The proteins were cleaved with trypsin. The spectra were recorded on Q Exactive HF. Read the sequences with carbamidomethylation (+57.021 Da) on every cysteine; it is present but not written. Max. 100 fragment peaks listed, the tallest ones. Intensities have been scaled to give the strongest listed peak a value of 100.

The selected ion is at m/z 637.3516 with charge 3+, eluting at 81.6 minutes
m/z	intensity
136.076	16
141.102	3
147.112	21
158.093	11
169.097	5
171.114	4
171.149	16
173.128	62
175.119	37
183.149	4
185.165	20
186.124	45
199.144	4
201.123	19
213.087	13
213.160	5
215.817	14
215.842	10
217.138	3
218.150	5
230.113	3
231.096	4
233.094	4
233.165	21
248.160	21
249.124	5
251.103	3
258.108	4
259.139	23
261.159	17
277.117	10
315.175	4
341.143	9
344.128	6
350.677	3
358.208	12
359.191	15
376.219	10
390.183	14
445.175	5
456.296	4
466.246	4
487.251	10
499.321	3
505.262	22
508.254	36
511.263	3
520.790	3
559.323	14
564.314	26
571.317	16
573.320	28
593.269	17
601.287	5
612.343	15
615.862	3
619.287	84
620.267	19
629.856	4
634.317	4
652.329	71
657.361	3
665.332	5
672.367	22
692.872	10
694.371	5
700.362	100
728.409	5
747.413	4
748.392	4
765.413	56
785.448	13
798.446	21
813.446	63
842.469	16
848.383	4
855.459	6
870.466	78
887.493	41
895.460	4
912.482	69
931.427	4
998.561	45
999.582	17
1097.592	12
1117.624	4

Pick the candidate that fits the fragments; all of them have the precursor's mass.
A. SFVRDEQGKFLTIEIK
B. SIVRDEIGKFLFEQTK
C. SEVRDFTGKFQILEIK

Answer: B (SIVRDEIGKFLFEQTK).

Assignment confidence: 0.99
What each peak is: y1 (147.11), y2 (248.16), y3 (376.22), y4 (505.26), y5 (652.33), y6 (765.41), y7 (912.48), y8 2+ (520.79), y9 (1097.59), y14 2+ (855.46), b2 (201.12), b4 (456.30), b5 (571.32), b6 (700.36), b7 (813.45), b8 (870.47), b9 (998.56), b10 2+ (573.32), b11 2+ (629.86), y3-H2O (358.21), y3-NH3 (359.19), y4-H2O (487.25), y5-H2O (634.32), y6-H2O (747.41), y6-NH3 (748.39), y7-NH3 (895.46), b10-H2O 2+ (564.31), a2 (173.13), a6 (672.37), a7 (785.45), a8 (842.47), int IG (171.11), int IV-CO (185.17), int GK (186.12), int IV (213.16), int QT (230.11), int FL-CO (233.17), int FE-CO (249.12), int EQ (258.11), int FL (261.16), int FE (277.12)